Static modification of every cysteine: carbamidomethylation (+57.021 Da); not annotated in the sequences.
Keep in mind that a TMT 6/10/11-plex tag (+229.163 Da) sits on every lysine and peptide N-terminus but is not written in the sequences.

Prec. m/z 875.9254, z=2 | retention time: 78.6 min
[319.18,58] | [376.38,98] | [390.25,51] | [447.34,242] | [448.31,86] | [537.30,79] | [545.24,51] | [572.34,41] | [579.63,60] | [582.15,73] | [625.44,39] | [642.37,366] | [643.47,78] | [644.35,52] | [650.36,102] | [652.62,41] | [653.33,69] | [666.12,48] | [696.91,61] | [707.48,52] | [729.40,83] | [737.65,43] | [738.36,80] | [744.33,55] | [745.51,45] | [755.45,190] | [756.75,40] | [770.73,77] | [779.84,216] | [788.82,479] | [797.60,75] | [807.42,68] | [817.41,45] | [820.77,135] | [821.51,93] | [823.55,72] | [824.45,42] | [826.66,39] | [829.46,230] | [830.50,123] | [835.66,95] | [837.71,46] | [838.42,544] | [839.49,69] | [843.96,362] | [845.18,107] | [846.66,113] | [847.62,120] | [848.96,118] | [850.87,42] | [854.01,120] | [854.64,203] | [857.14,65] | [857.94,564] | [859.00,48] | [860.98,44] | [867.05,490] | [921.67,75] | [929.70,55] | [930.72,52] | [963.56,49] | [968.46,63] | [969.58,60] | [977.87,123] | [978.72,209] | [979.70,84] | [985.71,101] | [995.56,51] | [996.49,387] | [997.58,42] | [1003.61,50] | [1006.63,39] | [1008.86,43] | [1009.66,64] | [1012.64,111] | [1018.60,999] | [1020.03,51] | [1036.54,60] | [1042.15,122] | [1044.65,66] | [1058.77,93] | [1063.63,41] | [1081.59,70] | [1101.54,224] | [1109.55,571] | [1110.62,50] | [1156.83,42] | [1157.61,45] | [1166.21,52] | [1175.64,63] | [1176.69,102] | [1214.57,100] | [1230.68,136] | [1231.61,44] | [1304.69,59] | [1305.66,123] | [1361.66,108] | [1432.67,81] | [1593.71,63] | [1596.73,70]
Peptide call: CFLGCELPPEGSR
How sure: 99%
Not ruled out: none close
Formula: C72[13C]4H120N19[15N]O23S2
Theoretical neutral mass: 1749.8381 Da
Mass error: -1.1 ppm
Explained intensity: 27%
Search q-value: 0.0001
Precursor neutral mass: 1749.836 Da
Annotation: 319.18 y3+, 390.25 b1+, 537.30 b2+, 545.24 y5+, 642.37 y6+, 643.47 y6+ isotope, 650.36 b3+, 707.48 b4+, 738.36 y7-NH3+, 755.45 y7+, 867.05 prec-H2O++, 968.46 a6+, 996.49 b6+, 997.58 b6+ isotope, 1044.65 y9+, 1081.59 a7+, 1101.54 y10+, 1109.55 b7+, 1110.62 b7+ isotope, 1214.57 y11+, 1361.66 y12+, 1432.67 b10+

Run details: Taxonomy: Homo sapiens. The sample: fraction: 5. Protease for the digest: trypsin. Data were collected with CID fragmentation on Orbitrap Fusion Lumos. Expect fragment mass errors of up to 0.5 m/z.